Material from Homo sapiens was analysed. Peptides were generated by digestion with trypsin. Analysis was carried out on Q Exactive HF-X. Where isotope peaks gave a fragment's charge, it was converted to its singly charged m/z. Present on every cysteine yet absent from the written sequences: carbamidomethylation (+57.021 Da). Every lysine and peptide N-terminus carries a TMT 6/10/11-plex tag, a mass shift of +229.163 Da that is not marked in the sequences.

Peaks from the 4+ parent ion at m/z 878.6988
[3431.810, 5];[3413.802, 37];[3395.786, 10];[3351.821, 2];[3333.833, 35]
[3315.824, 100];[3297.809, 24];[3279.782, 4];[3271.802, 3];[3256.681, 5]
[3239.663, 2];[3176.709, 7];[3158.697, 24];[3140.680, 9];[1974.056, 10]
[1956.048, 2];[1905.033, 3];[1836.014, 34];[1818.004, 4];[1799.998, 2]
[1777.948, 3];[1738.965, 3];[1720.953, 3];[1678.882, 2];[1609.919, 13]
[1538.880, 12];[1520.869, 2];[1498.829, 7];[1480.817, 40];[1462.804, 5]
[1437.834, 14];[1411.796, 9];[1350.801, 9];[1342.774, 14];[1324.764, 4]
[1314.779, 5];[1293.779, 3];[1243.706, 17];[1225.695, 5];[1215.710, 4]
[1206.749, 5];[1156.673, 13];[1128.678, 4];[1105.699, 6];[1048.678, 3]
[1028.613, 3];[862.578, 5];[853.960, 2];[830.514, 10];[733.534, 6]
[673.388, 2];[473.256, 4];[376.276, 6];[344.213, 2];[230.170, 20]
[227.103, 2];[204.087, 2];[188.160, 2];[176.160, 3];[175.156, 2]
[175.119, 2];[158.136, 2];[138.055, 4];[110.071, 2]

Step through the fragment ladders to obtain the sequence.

The neutral mass is 3510.766 Da for the 4+ precursor at m/z 878.6988.

Series: y; read from: C-terminus; start: water plus a proton (19.018):
y1 376.276: +357.258 = K(+229.16)
y2 733.534: +357.258 = K(+229.16)
y3 862.578: +129.044 = E
y5 1048.678: +186.100 = a gap that fits S + V (order open)
y6 1105.699: +57.021 = G
y7 1206.749: +101.050 = T
y8 1293.779: +87.030 = S
y9 1350.801: +57.022 = G
y10 1437.834: +87.033 = S
y11 1538.880: +101.046 = T
y12 1609.919: +71.039 = A
y13 1738.965: +129.046 = E
y14 1836.014: +97.049 = P
Final y -> MH+: 1675.76 = an unassigned stretch

From the N-terminus, the b series, with one proton (1.007) as its origin:
b1 344.213: +343.206 = N with the terminal +229.16
b2 473.256: +129.043 = E
b3 830.514: +357.258 = K(+229.16)
b5 1028.613: +198.099 = a gap that fits P + T (order open)
b6 1156.673: +128.060 = Q
b7 1243.706: +87.033 = S
b8 1342.774: +99.068 = V

Joining the ladders at b 1342.774 and y 1836.014: 333.99 = an unassigned stretch

Together the steps give NEK[gap 198.099]QSV[gap 333.99]PEATSGSTG[gap 186.100]EKK, with each open stretch written as its mass.

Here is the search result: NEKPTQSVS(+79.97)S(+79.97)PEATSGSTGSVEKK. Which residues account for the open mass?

198.099: PT, 198.100 by calculation
333.99: S(+79.97)S(+79.97), 333.997 by calculation
186.100: SV, 186.100 by calculation
Whole peptide: calculated 3510.767 Da, measured 3510.766.

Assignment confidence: very likely
Close rivals: NEKPTQSVS(+79.97)SPEAT(+79.97)SGSTGSVEKK (long shot)
Ions assigned for the leading candidate:
1836.01 → y14
230.17 → cleaved tag
1243.71 → b7
1342.77 → b8
1437.83 → y10
1156.67 → b6
1609.92 → y12
1538.88 → y11
830.51 → b3
1350.80 → y9
1411.80 → b9-H3PO4
733.53 → y2
1105.70 → y6
376.28 → y1
1206.75 → y7
1314.78 → a8
1225.70 → b7-H2O
862.58 → y3
1128.68 → a6
1818.00 → y14-H2O
1324.76 → b8-H2O
473.26 → b2
1215.71 → a7
1028.61 → b5
1293.78 → y8
1738.97 → y13
1048.68 → y5
1905.03 → y15-H3PO4
1720.95 → y13-H2O
344.21 → b1
1520.87 → y11-H2O